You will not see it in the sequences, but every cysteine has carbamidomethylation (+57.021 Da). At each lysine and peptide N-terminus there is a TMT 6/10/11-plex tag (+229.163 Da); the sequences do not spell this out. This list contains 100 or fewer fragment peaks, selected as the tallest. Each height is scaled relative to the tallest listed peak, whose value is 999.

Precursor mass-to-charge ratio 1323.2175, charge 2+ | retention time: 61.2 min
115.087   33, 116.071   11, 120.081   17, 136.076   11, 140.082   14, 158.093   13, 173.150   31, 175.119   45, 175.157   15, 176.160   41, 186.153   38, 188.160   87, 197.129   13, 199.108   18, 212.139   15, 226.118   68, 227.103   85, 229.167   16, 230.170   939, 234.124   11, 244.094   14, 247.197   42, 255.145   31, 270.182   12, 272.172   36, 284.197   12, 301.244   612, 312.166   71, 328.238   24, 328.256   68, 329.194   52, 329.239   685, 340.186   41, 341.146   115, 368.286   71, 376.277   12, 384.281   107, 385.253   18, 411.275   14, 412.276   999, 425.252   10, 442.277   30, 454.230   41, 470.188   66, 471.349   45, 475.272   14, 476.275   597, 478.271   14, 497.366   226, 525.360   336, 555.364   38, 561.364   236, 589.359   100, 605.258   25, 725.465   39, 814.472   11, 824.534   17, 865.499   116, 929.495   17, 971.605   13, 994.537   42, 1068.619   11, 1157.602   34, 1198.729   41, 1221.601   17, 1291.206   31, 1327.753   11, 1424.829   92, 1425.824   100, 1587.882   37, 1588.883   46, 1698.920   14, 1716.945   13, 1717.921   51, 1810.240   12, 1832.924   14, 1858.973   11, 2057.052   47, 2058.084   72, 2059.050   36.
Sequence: VM(ox)IPQDEYPEINFVGLLIGPR
How sure: high
Alternative assignments: none
Mods: oxidation on M2
Error: +2.5 ppm
Cleavages seen: 16 of 20
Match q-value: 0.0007
Source protein: Splicing factor 1 (Sf1, Q64213)
Residues: 140-160
Taxon: Mus musculus
Order not shown by the fragments: P4-Q5, P9-E10, I11-N12, G15-L16
Labelled peaks: 175.119 [y1], 272.172 [y2], 329.194 [y3], 442.277 [y4], 555.364 [y5], 725.465 [y7], 824.534 [y8], 971.605 [y9], 1198.729 [y11], 1424.829 [y13], 1587.882 [y14], 1716.945 [y15], 2057.052 [y18], 329.239 [b1], 476.275 [b2], 589.359 [b3], 814.472 [b5], 929.495 [b6], 1221.601 [b8], 158.093 [y1-NH3], 255.145 [y2-NH3], 312.166 [y3-NH3], 425.252 [y4-NH3], 1068.619 [y10-NH3], 1698.920 [y15-H2O], 412.276 [b2-CH4SO], 525.360 [b3-CH4SO], 865.499 [b6-CH4SO], 994.537 [b7-CH4SO], 1157.602 [b8-CH4SO], 301.244 [a1], 561.364 [a3], 199.108 [internal-PE-CO], 226.118 [internal-PQ], 227.103 [internal-PE], 244.094 [internal-QD], 270.182 [internal-VGL], 284.197 [internal-GLL], 340.186 [internal-PEI], 341.146 [internal-PQD], 454.230 [internal-IPQD], 470.188 [internal-PQDE], 120.081 [imm(F)], 136.076 [imm(Y)], 230.170 [cleaved tag], 1425.824 [y13 isotope], 1588.883 [y14 isotope]

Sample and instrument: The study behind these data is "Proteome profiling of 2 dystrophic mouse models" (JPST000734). Biological source: Mus musculus. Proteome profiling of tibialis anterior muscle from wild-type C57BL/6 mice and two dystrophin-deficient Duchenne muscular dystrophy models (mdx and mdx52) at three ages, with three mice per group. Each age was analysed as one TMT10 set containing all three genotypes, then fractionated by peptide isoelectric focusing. Recorded for this sample: strain: C57BL/6 background; material: tibialis anterior muscle; health: mixed: healthy and Duchenne muscular dystrophy models; time: 80 weeks of age; multiplexed genotypes: wild type, mdx, mdx52 (3 mice each); fraction: IEF fraction 31. The enzyme used for digestion was trypsin. Instrument and fragmentation method: Q Exactive, HCD.